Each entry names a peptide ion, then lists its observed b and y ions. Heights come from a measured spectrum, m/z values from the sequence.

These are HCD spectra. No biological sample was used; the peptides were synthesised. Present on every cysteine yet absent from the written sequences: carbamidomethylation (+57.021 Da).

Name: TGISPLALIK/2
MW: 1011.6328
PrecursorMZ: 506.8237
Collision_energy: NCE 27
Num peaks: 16
147.11 4 y1+
159.08 15 b2+
260.20 3 y2+
272.16 17 b3+
327.73 12 y6++
359.19 11 b4+
371.25 6 y7++
373.28 3 y3+
427.79 3 y8++
444.32 3 y4+
557.40 2 y5+
654.45 53 y6+
741.49 100 y7+
753.45 2 b8+
854.57 15 y8+
911.59 11 y9+

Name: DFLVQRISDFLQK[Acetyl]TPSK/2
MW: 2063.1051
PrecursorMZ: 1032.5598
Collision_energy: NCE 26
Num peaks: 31
147.11 7 y1+
234.14 5 y2+
263.10 5 b2+
331.20 100 y3+
376.19 8 b3+
432.25 34 y4+
602.35 18 y5+
611.32 1 b10++
730.41 13 y6+
731.41 2 y12++
759.41 7 b6+
795.44 2 y13++
816.94 17 b13++
843.49 5 y7+
844.97 3 y14++
867.46 10 b14++
872.50 7 b7+
901.51 2 y15++
959.53 11 b8+
975.05 70 y16++
990.56 51 y8+
1074.56 69 b9+
1105.59 4 y9+
1192.62 5 y10+
1221.63 11 b10+
1305.70 5 y11+
1334.71 22 b11+
1461.81 2 y12+
1462.77 20 b12+
1632.87 20 b13+
1733.92 39 b14+

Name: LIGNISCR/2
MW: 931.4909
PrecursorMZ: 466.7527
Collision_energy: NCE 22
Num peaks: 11
227.18 23 b2+
284.20 2 b3+
335.15 2 y2+
398.24 5 b4+
410.21 7 y7++
422.18 19 y3+
511.32 3 b5+
535.27 7 y4+
649.31 6 y5+
706.33 100 y6+
819.41 5 y7+

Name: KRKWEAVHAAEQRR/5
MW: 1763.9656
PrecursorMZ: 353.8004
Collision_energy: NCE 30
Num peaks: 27
175.12 19 y1+
230.14 34 y3++
285.20 8 b2+
289.82 25 y7+++
294.66 5 y4++
322.85 3 y8+++
330.18 31 y5++
345.87 2 b8+++
346.52 3 y9+++
364.71 2 b5++
365.70 100 y6++
400.23 7 b6++
413.30 2 b3+
434.23 40 y7++
449.77 7 b7++
459.28 2 y3+
483.77 7 y8++
518.30 4 b8++
519.28 8 y9++
546.30 1 y13+++
583.80 5 y10++
588.32 1 y4+
659.36 2 y5+
676.84 1 y11++
728.42 1 b5+
730.40 2 y6+
799.46 2 b6+

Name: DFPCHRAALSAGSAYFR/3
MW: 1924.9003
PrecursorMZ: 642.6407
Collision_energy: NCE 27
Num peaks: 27
175.12 4 y1+
243.13 1 y3++
263.10 9 b2+
407.18 1 b6++
442.70 3 b7++
478.21 10 b8++
485.25 4 y3+
486.25 2 y9++
534.76 8 b9++
556.29 10 y4+
557.29 1 y11++
578.27 7 b10++
613.79 4 b11++
635.34 5 y12++
685.82 1 b13++
700.34 23 y6+
703.87 13 y13++
721.34 1 b14++
771.38 9 y7+
783.88 17 y14++
802.87 1 b15++
832.41 100 y15++
858.41 17 y8+
971.49 5 y9+
1042.53 1 y10+
1068.50 1 b9+
1113.57 2 y11+

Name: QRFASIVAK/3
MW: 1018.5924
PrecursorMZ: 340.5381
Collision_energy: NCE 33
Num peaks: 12
147.11 89 y1+
159.11 3 y3++
216.62 4 b3++
218.15 100 y2+
285.17 40 b2+
317.22 58 y3+
430.30 9 y4+
432.24 25 b3+
503.27 24 b4+
517.33 11 y5+
590.30 38 b5+
703.39 5 b6+

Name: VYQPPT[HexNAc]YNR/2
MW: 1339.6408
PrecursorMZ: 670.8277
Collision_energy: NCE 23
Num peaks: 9
263.14 23 b2+
391.20 42 b3+
475.73 58 y6++
488.25 1 b4+
539.76 10 y7++
621.29 1 y8++
853.41 5 y5+
950.46 100 y6+
1078.52 8 y7+